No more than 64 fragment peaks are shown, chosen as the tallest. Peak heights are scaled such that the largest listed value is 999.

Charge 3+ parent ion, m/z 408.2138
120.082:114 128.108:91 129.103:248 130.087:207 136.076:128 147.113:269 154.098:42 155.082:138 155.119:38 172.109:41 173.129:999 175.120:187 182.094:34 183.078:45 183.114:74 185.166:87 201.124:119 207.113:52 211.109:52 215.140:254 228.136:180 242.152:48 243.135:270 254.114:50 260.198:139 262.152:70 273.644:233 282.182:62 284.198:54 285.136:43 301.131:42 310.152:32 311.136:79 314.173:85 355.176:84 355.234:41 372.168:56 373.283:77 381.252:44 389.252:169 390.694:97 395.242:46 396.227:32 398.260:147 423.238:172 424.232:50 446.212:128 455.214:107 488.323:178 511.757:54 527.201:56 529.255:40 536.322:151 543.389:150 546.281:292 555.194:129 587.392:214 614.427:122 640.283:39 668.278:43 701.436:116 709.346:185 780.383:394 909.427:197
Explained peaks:
y1	175.120
y2	262.152
y4	546.281
y4++	273.644
y5	709.346
y5++	355.176
y6	780.383
y6++	390.694
y7	909.427
y7++	455.214
y8++	511.757
b2	201.124
y4-NH3	529.255
y7-H2O++	446.212
b2-H2O	183.114
a2	173.129
int. LE-CO	215.140
int. LE	243.135
int. HF	285.136
int. YH	301.131
int. LEA	314.173
int. AYH	372.168
F immonium	120.082
Y immonium	136.076
Top hit: TVLEAYHFSR
Posterior probability: 0.99
Next best: none
Mods: none; Bonds covered: 7 of 9; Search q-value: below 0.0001; Precursor neutral mass: 1221.620 Da; Order not fixed by the main ion series: T1-V2, H7-F8

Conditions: Sampled organism(s): Arabidopsis thaliana. Recorded for this sample: strain: Col-0; genotype: wild type; material: seedlings (cotyledons); treatment: lincomycin; time: 6 days after sowing; extract: soluble protein fraction. The digest was prepared with trypsin. For these measurements the instrument was Q Exactive.